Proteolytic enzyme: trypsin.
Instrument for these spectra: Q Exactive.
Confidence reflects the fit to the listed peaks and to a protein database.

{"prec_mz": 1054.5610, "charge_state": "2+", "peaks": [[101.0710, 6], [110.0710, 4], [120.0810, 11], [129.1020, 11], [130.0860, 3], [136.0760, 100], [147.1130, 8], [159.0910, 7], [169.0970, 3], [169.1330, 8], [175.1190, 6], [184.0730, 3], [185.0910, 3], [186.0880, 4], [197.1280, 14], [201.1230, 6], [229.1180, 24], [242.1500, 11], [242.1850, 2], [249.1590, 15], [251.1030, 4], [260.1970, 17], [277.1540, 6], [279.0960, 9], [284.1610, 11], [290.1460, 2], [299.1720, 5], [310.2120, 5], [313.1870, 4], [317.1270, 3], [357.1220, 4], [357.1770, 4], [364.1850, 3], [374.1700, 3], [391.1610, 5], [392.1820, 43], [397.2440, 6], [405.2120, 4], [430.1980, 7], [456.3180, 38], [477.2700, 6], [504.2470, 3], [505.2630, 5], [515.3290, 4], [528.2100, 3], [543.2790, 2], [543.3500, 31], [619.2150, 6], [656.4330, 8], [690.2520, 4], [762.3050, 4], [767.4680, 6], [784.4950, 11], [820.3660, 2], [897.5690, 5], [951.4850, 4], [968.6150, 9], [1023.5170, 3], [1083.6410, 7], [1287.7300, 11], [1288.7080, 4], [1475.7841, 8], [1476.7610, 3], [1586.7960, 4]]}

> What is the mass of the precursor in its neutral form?
From (m/z − 1.00728) × 2 we get 2107.107 Da.

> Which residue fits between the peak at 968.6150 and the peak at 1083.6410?
The separation is 115.0260, consistent with aspartate (D) at residue mass 115.0269.

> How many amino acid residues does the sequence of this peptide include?
19 residues long.

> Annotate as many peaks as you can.
y1 +K at 147.1130, y2 +I at 260.1970, y4 +PV at 456.3180, y5 +S at 543.3500, y6 +I at 656.4330, y7 +Q at 784.4950, y8 +I at 897.5690, y9 +A at 968.6150, y10 +D at 1083.6410, y12 +GF at 1287.7300, y14 +GM at 1475.7841, b2 +LD at 229.1180, b3 +Y at 392.1820, b4 +I at 505.2630, y1-18 at 129.1020, y1-17 at 130.0860, y2-18 at 242.1850, y7-17 at 767.4680, b3-18 at 374.1700, a2 at 201.1230, a3 at 364.1850, a4 at 477.2700, internal-PV-28 at 169.1330, internal-SP at 185.0910, internal-QG at 186.0880, internal-PV at 197.1280, internal-IQ at 242.1500, internal-YI-28 at 249.1590, internal-DY-28 at 251.1030, internal-YI at 277.1540, internal-DY at 279.0960, internal-SPV at 284.1610, internal-IQG at 299.1720, internal-PVI at 310.2120, internal-AIQ at 313.1870, internal-QGM at 317.1270, internal-GFDA at 391.1610, internal-ISPV at 397.2440, internal-YIQ at 405.2120, imm. Q at 101.0710, imm. F at 120.0810, imm. Y at 136.0760

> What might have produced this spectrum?
LDYIQGMGFDAIQISPVIK
Assignment confidence: confident, 99%
Also possible: none found